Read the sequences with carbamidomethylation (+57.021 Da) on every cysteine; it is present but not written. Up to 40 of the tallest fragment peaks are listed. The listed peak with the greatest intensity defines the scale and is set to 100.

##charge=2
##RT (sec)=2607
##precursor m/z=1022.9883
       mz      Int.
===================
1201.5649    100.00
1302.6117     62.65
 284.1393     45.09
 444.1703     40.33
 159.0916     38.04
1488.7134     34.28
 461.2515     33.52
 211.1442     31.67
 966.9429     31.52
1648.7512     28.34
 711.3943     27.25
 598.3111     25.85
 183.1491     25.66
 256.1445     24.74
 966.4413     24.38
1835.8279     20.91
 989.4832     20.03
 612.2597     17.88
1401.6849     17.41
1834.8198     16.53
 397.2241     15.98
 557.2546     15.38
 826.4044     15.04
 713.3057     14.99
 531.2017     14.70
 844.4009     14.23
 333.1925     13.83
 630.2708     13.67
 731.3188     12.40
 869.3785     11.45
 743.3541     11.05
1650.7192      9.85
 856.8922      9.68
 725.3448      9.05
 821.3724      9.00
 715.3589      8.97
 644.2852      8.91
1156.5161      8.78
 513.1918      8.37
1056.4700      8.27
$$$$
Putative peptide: IPWCSVTPDYDLHGAWK (confidence 0.99)
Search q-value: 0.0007 | Organism: Equus caballus
Peak annotations:
159.0916 → W immonium
183.1491 → a2+
211.1442 → b2+
256.1445 → internal PW-CO
284.1393 → internal PW
333.1925 → y2+
397.2241 → b3+
444.1703 → internal PWC
461.2515 → y4+
531.2017 → internal PWCS
557.2546 → b4+
598.3111 → y5+
630.2708 → internal PWCSV
644.2852 → b5+
711.3943 → y6+
715.3589 → a6+
725.3448 → b6-H2O+
731.3188 → internal PWCSVT
743.3541 → b6+
821.3724 → b14++
844.4009 → b7+
856.8922 → b15++
966.4413 → y16++
966.9429 → y16++ isotope
989.4832 → y8+
1201.5649 → y10+
1302.6117 → y11+
1401.6849 → y12+
1488.7134 → y13+
1648.7512 → y14+
1834.8198 → y15+
1835.8279 → y15+ isotope

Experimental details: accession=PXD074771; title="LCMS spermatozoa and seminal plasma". Organism of origin: Equus caballus. The sample: material: seminal plasma. The proteins underwent trypsin digestion. Run on Q Exactive HF, fragmented with HCD.